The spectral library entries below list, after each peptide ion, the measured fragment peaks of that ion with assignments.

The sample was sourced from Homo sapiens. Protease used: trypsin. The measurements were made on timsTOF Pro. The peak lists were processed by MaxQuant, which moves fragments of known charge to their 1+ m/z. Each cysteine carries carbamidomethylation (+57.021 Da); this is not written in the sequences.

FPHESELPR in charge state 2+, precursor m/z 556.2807
341.143 22
383.190 19
385.255 27 y3
482.747 135 y8^2
491.186 40
514.300 31 y4
519.183 25
528.266 22
538.299 22
558.337 32
588.350 26
590.289 59
595.321 164
597.264 24
601.330 301 y5
687.377 49
694.330 19
712.360 28 y6-H2O
717.393 19
730.374 442 y6
732.376 41
763.366 32
776.371 37
788.421 160
843.410 19
867.433 999 y7
877.417 38
885.453 19
899.441 42
902.474 151
913.429 23
946.477 32 y8-H2O
964.492 19 y8
965.486 198
1023.473 22
1077.504 45
1094.541 99
1095.480 37
1111.554 327 precursor
1113.500 458
Probability correct: 99%

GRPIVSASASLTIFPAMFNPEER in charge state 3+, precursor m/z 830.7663
484.269 44
523.338 38 b5
530.255 52 y4
579.324 95
644.302 70 y5
676.381 36
690.396 34
727.416 57
768.438 47 b8
791.371 190 y6
814.447 34
858.488 78
870.486 69
908.491 65 b10-H2O
922.408 70 y7
926.509 100 b10
982.537 82
993.450 49 y8
1021.577 57 b11-H2O
1039.585 102 b11
1054.601 53
1090.501 999 y9
1102.609 145
1105.617 49
1122.630 424 b12-H2O
1136.611 466
1140.638 277 b12
1217.710 32
1235.712 517 b13-H2O
1237.570 466 y10
1253.718 80 b13
1358.737 47
1371.792 32
1382.784 114 b14-H2O
1391.737 173
1400.794 164 b14
1529.885 46
1899.969 40
2473.279 72
2476.331 47
Probability correct: 99%